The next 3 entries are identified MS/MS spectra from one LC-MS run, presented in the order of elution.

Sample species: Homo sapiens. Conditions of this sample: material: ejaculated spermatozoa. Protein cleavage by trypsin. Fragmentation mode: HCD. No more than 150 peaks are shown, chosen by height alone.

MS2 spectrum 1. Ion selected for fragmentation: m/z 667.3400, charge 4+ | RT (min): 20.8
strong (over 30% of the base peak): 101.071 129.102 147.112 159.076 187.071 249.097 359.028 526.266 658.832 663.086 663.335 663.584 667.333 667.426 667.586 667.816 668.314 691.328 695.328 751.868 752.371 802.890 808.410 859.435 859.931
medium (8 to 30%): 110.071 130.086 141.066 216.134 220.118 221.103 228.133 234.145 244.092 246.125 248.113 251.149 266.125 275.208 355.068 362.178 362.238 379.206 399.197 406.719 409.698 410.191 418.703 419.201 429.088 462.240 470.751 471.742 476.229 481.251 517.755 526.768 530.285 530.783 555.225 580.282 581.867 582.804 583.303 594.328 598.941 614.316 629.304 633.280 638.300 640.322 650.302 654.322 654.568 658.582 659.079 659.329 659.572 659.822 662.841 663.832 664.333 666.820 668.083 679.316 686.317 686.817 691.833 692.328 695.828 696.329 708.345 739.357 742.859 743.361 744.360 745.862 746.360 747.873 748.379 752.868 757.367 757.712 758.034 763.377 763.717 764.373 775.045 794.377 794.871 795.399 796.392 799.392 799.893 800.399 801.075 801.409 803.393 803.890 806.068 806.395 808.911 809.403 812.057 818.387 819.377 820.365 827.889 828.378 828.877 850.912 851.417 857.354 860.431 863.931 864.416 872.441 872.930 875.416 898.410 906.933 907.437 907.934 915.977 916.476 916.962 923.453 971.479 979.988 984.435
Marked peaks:
663.34	p-NH3++++ isotope
249.10	b2-NH3
129.10	y1-H2O
663.09	p-NH3++++
691.33	b7-NH3
663.58	p-NH3++++ 2nd isotope
101.07	a1
802.89	y13++
859.44	y14++
859.93	y14++ isotope
147.11	y1
763.72	y20+++ isotope
662.84	p-H2O++++
110.07	immonium H
803.39	y13++ isotope
819.38	b8-NH3
801.41	y21+++ isotope
248.11	b2-H2O
663.83	p-NH3++++ 3rd isotope
763.38	y20+++
860.43	y14++ 2nd isotope
794.38	y13-NH3++
915.98	y15++
266.13	b2
409.70	b8-H2O++
216.13	y2-H2O
234.15	y2
801.08	y21+++
803.89	y13++ 2nd isotope
916.48	y15++ isotope
708.35	b7
130.09	y1-NH3
692.33	b7-NH3 isotope
471.74	y8++
362.18	b3-NH3
362.24	y3
379.21	b3
418.70	b8++
971.48	y16-NH3++
410.19	b8-NH3++
614.32	y5
419.20	b8++ isotope
818.39	b8-H2O
850.91	y14-NH3++
745.86	y12++
979.99	y16++
476.23	b5-NH3
851.42	y14-NH3++ isotope
228.13	LGG internal
580.28	b6
746.36	y12++ isotope
Hits:
- QHLGGSQQLLNYKQEGRDHDKSK: confident
Precursor error: -0.4 ppm

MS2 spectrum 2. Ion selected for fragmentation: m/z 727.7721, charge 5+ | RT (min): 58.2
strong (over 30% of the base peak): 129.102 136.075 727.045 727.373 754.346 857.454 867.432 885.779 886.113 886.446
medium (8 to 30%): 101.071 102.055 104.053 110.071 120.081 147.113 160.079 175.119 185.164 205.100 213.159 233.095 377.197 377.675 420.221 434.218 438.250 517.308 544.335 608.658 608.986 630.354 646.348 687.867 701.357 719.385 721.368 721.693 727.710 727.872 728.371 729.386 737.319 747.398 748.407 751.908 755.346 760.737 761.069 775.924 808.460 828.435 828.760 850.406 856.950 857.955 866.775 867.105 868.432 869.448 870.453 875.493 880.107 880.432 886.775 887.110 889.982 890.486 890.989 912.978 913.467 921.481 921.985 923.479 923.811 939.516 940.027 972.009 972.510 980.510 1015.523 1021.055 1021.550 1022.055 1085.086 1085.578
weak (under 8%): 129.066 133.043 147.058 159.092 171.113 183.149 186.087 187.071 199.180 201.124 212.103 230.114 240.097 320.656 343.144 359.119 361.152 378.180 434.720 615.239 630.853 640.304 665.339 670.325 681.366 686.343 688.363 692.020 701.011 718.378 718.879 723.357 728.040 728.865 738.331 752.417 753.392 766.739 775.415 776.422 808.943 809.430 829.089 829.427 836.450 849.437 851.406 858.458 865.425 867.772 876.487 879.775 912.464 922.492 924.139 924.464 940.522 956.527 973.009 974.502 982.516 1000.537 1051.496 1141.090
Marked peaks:
867.43	b7
886.11	y24+++ isotope
885.78	y24+++
754.35	b6
886.45	y24+++ 2nd isotope
136.08	immonium Y
747.40	y7
868.43	b7 isotope
889.98	y16++
101.07	immonium Q
434.22	b7++
890.49	y16++ isotope
886.78	y24+++ 3rd isotope
377.68	b6++
737.32	b6-NH3
850.41	b7-NH3
1021.55	y18++ isotope
1021.06	y18++
867.11	y23+++ isotope
875.49	y8
755.35	b6 isotope
939.52	y17++
866.78	y23+++
517.31	y5
828.44	y22+++
923.81	y25+++ isotope
1022.06	y18++ 2nd isotope
980.51	b8
646.35	y6
751.91	y14++
213.16	VI internal
175.12	y1
438.25	y8++
185.16	VI-CO internal
923.48	y25+++
808.46	y15++
729.39	y7-H2O
1085.58	y19++ isotope
748.41	y7 isotope
687.87	y13++
890.99	y16++ 2nd isotope
1085.09	y19++
544.34	y10++
630.35	y12++
102.06	immonium E
753.39	PQREEI internal
378.18	b6++ isotope
187.07	GE internal
849.44	b7-H2O
640.30	PQREE internal
171.11	IG internal
630.85	y12++ isotope
230.11	GAT internal
434.72	b7++ isotope
851.41	b7-NH3 isotope
359.12	GN[+0.9840]GE internal
809.43	y21+++
212.10	b2
924.14	y25+++ 2nd isotope
688.36	y13++ isotope
129.07	GA internal
Hits:
- NPQREEIIGN[+0.9840]GEQQYVYLKDGDVIKTEGATLR: probable
- NPQREEIIGNGEQ[+0.9840]QYVYLKDGDVIKTEGATLR: unlikely
Too few site-determining ions to place the modification firmly.
Precursor error: -0.9 ppm

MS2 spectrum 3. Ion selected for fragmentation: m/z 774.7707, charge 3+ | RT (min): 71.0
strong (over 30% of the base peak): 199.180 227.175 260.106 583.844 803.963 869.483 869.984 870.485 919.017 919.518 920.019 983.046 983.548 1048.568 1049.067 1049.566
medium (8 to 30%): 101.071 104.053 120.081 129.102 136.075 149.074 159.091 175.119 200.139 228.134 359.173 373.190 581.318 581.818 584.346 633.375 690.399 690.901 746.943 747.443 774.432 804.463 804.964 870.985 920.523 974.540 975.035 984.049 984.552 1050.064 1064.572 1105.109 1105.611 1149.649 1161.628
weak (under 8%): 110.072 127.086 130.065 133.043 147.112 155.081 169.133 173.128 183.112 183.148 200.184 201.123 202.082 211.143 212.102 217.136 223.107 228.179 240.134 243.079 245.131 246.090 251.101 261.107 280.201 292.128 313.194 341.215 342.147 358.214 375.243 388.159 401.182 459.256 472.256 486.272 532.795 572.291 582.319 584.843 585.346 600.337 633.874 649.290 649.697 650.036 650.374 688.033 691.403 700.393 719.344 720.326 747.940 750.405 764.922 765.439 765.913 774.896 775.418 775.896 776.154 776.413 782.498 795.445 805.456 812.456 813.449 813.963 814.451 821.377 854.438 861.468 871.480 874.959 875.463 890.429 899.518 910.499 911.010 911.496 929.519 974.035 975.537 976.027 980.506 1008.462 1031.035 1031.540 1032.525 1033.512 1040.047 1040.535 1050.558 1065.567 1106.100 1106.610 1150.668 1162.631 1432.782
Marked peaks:
869.48	y15++
919.02	y16++
869.98	y15++ isotope
919.52	y16++ isotope
227.18	b2
1048.57	y18++
199.18	a2
1049.07	y18++ isotope
983.05	y17++
983.55	y17++ isotope
803.96	y14++
870.49	y15++ 2nd isotope
1049.57	y18++ 2nd isotope
920.02	y16++ 2nd isotope
260.11	MQ internal
583.84	y10++
804.46	y14++ isotope
104.05	immonium M
690.40	y12++
984.05	y17++ 2nd isotope
974.54	y17-NH3++
746.94	y13++
584.35	y10++ isotope
690.90	y12++ isotope
175.12	y1
975.04	y17-NH3++ isotope
359.17	MQV internal
870.99	y15++ 3rd isotope
747.44	y13++ isotope
1050.06	y18++ 3rd isotope
804.96	y14++ 2nd isotope
920.52	y16++ 3rd isotope
101.07	immonium Q
373.19	LMQ internal
1149.65	y10-NH3
1105.11	y19++
984.55	y17++ 3rd isotope
228.13	QV internal
1105.61	y19++ isotope
633.38	y11++
200.14	QV-CO internal
975.54	y17-NH3++ 2nd isotope
472.26	LMQV internal
228.18	b2 isotope
200.18	a2 isotope
691.40	y12++ 2nd isotope
217.14	LM-CO internal
486.27	b4
1040.05	y18-NH3++
358.21	b3
747.94	y13++ 2nd isotope
246.09	MN internal
245.13	LM internal
633.87	y11++ isotope
584.84	y10++ 2nd isotope
155.08	PG internal
127.09	PG-CO internal
261.11	MQ internal isotope
910.50	y16-NH3++
795.45	y14-NH3++
341.22	LVQ internal
Hits:
- ILMQVMNLNVPMRPGILVQR: confident
Precursor error: +0.2 ppm